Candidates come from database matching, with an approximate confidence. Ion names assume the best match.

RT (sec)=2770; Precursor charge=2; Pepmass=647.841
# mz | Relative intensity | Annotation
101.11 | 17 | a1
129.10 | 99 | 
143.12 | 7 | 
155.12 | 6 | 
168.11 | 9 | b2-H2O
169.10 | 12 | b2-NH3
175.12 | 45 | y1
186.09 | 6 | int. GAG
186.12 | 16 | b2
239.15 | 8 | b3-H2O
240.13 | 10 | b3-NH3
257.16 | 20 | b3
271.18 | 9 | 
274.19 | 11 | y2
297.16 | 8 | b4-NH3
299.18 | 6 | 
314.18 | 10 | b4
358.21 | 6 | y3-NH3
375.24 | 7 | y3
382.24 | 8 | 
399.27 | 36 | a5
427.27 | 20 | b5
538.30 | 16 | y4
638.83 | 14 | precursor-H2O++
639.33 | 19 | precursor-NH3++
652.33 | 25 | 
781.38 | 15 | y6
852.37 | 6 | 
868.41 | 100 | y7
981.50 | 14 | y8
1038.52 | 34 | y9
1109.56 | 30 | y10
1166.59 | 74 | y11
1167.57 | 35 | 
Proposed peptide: KGAGISENYTVR
Confidence: almost certain, 99%
Modifications: none; Monoisotopic mass: 1293.6677 Da; Bond coverage: 10 of 11; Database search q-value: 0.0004; Species: Streptococcus pneumoniae; Neutral mass: 1293.667 Da

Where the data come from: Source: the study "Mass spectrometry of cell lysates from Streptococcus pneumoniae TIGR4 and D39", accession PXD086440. The study's record names Streptococcus pneumoniae TIGR4 and Streptococcus pneumoniae D39. Peptides were generated by digestion with trypsin. Fragment spectra were generated by HCD and measured on Q Exactive HF.